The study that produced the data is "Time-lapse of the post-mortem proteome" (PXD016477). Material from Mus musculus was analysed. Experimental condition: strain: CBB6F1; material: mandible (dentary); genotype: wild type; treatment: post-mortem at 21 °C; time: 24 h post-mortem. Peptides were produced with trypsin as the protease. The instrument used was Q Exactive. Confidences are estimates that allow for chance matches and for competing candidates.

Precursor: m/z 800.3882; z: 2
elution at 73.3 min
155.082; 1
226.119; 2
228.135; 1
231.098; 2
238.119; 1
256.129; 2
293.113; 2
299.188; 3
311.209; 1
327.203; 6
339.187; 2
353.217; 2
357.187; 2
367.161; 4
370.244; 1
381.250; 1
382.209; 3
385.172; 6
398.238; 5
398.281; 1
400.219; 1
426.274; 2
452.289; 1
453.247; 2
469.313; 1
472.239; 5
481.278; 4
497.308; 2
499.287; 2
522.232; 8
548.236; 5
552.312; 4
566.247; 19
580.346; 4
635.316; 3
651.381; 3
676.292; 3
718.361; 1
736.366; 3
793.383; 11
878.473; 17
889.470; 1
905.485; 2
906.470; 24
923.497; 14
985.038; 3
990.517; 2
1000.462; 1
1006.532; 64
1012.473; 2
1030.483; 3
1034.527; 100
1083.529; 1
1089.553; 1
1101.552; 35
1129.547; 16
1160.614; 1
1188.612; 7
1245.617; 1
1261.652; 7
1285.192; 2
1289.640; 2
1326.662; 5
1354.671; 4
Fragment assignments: [(1034.53, "b9"), (1006.53, "a9"), (906.47, "b8"), (566.25, "y5"), (878.47, "a8"), (793.38, "b7"), (522.23, "b4"), (1261.65, "a12"), (1188.61, "b11"), (385.17, "int PGTE"), (548.24, "y5-18"), (736.37, "b6"), (635.32, "b5"), (676.29, "y6-18"), (256.13, "int PGT"), (226.12, "int QP"), (293.11, "y2-18"), (1289.64, "b12"), (231.10, "int TE"), (400.22, "int TGLQ"), (1160.61, "a11"), (238.12, "int PGT-18"), (155.08, "int PG")]
First choice: SRYDITGLQPGTEY
Confidence: firm
Mods: none; Calculated monoisotopic mass: 1598.7577 Da; Error: +2.6 ppm; Share of listed intensity explained: 65%; Protein match: Tenascin-N (Tnn, Q80Z71); Residues: 406-419; Taxon: Mus musculus; Neutral mass: 1598.762 Da; Termini: one end was not made by the enzyme; Order not shown by the fragments: S1-D4, P10-G11, E13-Y14